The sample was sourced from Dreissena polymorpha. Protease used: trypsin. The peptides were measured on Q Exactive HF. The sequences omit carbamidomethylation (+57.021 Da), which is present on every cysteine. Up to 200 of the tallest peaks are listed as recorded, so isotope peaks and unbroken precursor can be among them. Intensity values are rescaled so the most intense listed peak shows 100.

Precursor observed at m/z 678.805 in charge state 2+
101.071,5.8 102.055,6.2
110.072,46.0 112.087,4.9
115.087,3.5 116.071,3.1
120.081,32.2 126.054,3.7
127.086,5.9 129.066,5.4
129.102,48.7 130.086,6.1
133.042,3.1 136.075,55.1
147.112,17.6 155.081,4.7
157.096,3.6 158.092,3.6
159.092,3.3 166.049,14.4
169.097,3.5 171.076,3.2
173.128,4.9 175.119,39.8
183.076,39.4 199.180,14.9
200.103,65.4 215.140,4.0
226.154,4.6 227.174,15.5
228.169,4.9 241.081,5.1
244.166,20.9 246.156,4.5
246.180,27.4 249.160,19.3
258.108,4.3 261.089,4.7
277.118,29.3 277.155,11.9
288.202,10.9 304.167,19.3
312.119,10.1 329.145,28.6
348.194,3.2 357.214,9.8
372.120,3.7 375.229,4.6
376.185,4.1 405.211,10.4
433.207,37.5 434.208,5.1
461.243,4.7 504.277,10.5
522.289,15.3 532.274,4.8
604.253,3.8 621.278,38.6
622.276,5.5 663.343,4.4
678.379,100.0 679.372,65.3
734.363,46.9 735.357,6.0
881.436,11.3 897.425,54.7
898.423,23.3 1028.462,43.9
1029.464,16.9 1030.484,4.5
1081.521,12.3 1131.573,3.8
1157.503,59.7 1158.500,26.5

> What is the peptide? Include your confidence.
AQEMYICNTAR
Est. probability: 99%
Runners-up: n/a

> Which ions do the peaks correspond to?
ion	m/z
immonium Q	101.071
immonium E	102.055
immonium R-NH3	112.087
immonium C(cam)	133.042
immonium Y	136.075
y_1-NH3	158.092
y_1	175.119
b_2-NH3	183.076
b_2	200.103
y_2	246.156
YI-CO internal	249.160
QE internal	258.108
EM internal	261.089
YI internal	277.155
b_3-NH3	312.119
b_3	329.145
y_4	461.243
y_5-NH3	604.253
y_5	621.278
y_5 M+1	622.276
y_6	734.363
y_7	897.425
y_7 M+1	898.423
y_8	1028.462
y_8 M+1	1029.464
y_9	1157.503
y_9 M+1	1158.500

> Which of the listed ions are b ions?
b2 and b3.

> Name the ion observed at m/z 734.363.
mz=734.363; ion=y_6; description=the last 6 residues (ICNTAR), charge 1+